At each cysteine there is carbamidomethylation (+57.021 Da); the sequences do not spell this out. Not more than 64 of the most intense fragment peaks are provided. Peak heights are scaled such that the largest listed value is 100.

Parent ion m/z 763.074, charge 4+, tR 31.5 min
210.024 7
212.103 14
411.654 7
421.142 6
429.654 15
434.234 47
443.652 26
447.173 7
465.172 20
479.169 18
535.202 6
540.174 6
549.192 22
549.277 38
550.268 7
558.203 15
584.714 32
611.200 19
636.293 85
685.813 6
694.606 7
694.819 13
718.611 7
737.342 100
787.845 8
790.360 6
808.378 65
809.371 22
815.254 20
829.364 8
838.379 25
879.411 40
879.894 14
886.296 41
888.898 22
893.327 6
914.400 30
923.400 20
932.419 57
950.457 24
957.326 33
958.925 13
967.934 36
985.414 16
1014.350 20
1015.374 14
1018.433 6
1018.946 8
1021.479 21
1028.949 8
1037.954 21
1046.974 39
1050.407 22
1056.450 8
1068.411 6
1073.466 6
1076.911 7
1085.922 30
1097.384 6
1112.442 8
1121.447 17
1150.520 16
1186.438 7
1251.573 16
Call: GDDDHAGM(+15.99)AAGTASTTGEHTEAAAATSDSTAR [firm]
Modifications: oxidation on M8
Chemical formula: C117H185N39O55S
Monoisotopic mass: 3048.2599 Da
Share of listed intensity explained: 80%
Cleavages seen: 21 of 31
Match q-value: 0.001
From protein: YncI copper-binding domain-containing protein (RAM_00475, A0A9R0NQ68)
Location: 189-220
Measured neutral mass: 3048.267 Da
Specificity: one end was not made by the enzyme
Order taken from the database: G1-H5, G7-M8, G17-E18, S27-D28, S29-R32
Peak annotations: 737.34 y7, 636.29 y6, 808.38 y8, 932.42 y19++, 434.23 y4, 886.30 b9, 879.41 y9, 1046.97 y22++, 967.93 y20++, 957.33 b10, 584.71 b13-H2O++, 1085.92 b23++, 443.65 b9++, 838.38 y17++, 950.46 y10, 1050.41 b22++, 549.19 b12-H2O++, 888.90 y18++, 1037.95 y22-H2O++, 1021.48 y11, 923.40 y19-H2O++, 815.25 b8, 1014.35 b11, 611.20 b6, 479.17 b10++, 1121.45 b24++, 1150.52 y12, 1251.57 y13, 558.20 b12++, 879.89 y18-H2O++, 694.82 y14++, 958.93 y20-H2O++, 1112.44 b24-H2O++, 829.36 y17-H2O++, 787.85 y16++, 1076.91 b23-H2O++, 1186.44 b13, 1073.47 y23-H2O++, 1097.38 b12-H2O, 790.36 y8-H2O, 893.33 b10-CH4SO, 685.81 y14-H2O++, 540.17 b5

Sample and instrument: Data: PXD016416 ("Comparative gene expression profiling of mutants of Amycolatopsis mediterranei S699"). This sample is of Amycolatopsis mediterranei S699 origin. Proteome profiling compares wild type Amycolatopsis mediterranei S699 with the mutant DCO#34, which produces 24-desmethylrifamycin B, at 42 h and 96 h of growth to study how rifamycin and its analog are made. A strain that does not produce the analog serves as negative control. Sample conditions: material: cells. The digestion used trypsin. Spectra from Q Exactive.